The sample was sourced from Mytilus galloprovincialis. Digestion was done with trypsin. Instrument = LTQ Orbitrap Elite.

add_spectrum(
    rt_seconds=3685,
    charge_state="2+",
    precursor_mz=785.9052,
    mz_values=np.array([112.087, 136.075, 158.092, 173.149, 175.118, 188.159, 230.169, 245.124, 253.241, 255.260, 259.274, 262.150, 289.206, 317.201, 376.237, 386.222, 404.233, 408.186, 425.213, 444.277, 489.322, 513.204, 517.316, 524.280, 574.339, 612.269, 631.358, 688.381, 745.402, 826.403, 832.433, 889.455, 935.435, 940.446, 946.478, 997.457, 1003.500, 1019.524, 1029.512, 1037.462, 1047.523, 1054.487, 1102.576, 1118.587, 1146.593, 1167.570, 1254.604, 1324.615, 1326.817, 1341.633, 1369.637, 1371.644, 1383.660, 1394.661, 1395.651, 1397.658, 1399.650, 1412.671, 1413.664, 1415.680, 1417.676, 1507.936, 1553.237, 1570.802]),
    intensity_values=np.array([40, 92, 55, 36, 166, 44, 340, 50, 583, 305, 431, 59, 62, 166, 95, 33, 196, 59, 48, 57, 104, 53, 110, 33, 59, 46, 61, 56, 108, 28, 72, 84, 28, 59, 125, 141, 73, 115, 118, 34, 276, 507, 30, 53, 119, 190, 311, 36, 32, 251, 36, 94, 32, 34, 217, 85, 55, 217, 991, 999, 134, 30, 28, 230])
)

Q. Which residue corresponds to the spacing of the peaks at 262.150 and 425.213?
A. A residue mass of 163.063, that of tyrosine (Y), matches the observed gap of 163.063.

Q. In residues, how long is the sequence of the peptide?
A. Residue count: 15.

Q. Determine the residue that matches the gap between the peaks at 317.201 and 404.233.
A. The interval measures 87.032 and matches serine (S), residue mass 87.032.

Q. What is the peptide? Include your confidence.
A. [+229.1629]-SSIGGGGSGGTVYSR - almost certain

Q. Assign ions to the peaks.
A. immonium R-NH3 112.087, immonium Y 136.075, y1-NH3 158.092, y1 175.118, intact tag 230.169, y2-NH3 245.124, y2 262.150, a1 289.206, b1 317.201, a2 376.237, b2-H2O 386.222, b2 404.233, y3-NH3 408.186, y3 425.213, a3 489.322, b3 517.316, y4 524.280, b4 574.339, b5 631.358, b6 688.381, b7 745.402, y8 826.403, b8 832.433, b9 889.455, y10 940.446, b10 946.478, y11 997.457, a11 1019.524, b11-H2O 1029.512, y12-NH3 1037.462, b11 1047.523, y12 1054.487, b12 1146.593, y13 1167.570, y14 1254.604, parent 1570.802